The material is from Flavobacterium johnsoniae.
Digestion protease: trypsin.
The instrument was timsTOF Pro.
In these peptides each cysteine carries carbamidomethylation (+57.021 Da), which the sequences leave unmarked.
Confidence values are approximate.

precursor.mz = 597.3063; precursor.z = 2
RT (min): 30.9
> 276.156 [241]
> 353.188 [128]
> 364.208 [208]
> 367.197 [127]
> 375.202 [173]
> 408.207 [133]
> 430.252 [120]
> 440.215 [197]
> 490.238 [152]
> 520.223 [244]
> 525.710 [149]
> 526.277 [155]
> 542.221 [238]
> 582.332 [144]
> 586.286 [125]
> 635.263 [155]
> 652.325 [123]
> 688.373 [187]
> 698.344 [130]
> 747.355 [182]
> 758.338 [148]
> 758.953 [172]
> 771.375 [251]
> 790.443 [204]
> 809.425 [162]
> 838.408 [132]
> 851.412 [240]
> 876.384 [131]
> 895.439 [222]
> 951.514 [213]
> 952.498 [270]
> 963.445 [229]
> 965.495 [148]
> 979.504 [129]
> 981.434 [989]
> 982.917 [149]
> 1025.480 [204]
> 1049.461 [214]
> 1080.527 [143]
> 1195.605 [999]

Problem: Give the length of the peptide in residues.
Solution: Peptide length = 10 residues.

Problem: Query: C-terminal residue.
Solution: Residue: lysine (K).

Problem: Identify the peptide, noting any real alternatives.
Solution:
1. IVSFINDEEK | 99%

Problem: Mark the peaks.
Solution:
  981.43 y8
  520.22 y4
  276.16 y2
  963.45 y8-H2O
  747.36 y6
  375.20 int. FIN
  1080.53 y9

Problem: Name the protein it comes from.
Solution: Glycerol acyltransferase (BKM63_06385, A0A1J7BV97), residues 1132 to 1141 (other genes whose proteins hold it: 1).

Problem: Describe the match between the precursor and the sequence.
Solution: The m/z calculates to 597.3061, so the error is +0.4 ppm.

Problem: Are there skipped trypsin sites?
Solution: No.